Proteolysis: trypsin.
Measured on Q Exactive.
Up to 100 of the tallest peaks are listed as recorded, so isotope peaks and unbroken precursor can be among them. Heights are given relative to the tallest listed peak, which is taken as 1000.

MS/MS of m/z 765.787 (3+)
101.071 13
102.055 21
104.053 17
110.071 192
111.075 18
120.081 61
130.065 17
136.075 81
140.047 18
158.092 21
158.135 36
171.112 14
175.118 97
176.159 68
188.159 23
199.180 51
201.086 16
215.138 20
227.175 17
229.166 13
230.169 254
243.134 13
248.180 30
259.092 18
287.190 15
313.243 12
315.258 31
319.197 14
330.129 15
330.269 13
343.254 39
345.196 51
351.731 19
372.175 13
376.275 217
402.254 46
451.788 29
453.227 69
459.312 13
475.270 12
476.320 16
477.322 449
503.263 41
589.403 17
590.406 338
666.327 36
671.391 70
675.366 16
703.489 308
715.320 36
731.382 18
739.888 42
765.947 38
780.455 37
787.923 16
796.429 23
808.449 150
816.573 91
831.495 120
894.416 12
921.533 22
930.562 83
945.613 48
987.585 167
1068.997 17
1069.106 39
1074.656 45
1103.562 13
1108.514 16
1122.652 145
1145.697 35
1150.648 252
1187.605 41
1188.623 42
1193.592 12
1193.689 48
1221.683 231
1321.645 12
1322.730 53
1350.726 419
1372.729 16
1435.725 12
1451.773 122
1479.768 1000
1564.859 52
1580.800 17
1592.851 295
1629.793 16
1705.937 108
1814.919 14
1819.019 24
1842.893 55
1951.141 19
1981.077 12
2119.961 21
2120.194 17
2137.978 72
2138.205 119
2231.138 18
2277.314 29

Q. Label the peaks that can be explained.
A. 102.055 imm(E), 136.075 imm(Y), 199.180 int. IL-CO, 201.086 int. AE, 215.138 int. IT, 227.175 int. IL, 230.169 whole tag, 243.134 int. EI, 259.092 int. EE, 287.190 y3-NH3++, 330.129 int. AEE, 345.196 b1, 351.731 b2++, 372.175 int. EEI, 376.275 y1, 459.312 y2-H2O, 477.322 y2, 590.406 y3, 703.489 y4, 731.382 b9-H2O++, 787.923 b10-H2O++, 816.573 y5, 831.495 b3, 930.562 b4, 945.613 y6, 987.585 b5, 1074.656 y7, 1122.652 a6, 1145.697 y8, 1150.648 b6, 1193.689 a7, 1221.683 b7, 1322.730 a8, 1350.726 b8, 1451.773 a9, 1479.768 b9, 1564.859 a10, 1592.851 b10, 1705.937 b11, 1819.019 b12, 1951.141 y13

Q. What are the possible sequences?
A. (+229.16)-DK(+229.16)EVGYAEEILITK(+229.16)
Probability correct: 0.99

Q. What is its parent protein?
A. Cilia- and flagella-associated protein 57 (NEMVEDRAFT_v1g213283, A7SJM7), residues 630 to 643.

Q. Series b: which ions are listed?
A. b1, b2, b3, b4, b5, b6, b7, b8, b9, b10, b11 and b12.

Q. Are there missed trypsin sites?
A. 1 found, after K2.

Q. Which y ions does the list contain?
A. y1, y2, y3, y4, y5, y6, y7, y8 and y13.